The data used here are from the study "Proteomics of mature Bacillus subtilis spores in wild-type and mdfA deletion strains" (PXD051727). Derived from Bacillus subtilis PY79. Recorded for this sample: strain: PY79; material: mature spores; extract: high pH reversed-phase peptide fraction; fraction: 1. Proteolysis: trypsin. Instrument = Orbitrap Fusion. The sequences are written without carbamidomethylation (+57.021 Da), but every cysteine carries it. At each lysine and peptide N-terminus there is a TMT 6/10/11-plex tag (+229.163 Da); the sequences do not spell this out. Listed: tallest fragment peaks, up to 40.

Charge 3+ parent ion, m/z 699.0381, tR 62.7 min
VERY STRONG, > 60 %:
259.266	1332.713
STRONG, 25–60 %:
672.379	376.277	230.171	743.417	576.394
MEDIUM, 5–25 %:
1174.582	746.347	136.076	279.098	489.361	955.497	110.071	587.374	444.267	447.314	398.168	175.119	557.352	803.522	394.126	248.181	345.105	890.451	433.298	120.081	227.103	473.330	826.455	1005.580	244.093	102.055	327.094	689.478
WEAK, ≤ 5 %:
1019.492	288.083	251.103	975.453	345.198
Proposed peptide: DVLDAM(+15.99)EADSNISLK (prob. 99%)
Theoretical neutral mass: 2094.0920 Da
Error: +0.2 ppm
Share of listed intensity explained: 42%
Bonds covered: 13 of 14
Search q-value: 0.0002
Annotation:
672.38,b4
376.28,y1
230.17,whole tag
743.42,b5
576.39,y3
489.36,y2
955.50,b7-CH4SO
444.27,b2
557.35,b3
803.52,y5
890.45,b6
826.46,b6-CH4SO
1005.58,y7
102.06,immonium E
689.48,y4
1019.49,b7
345.20,b1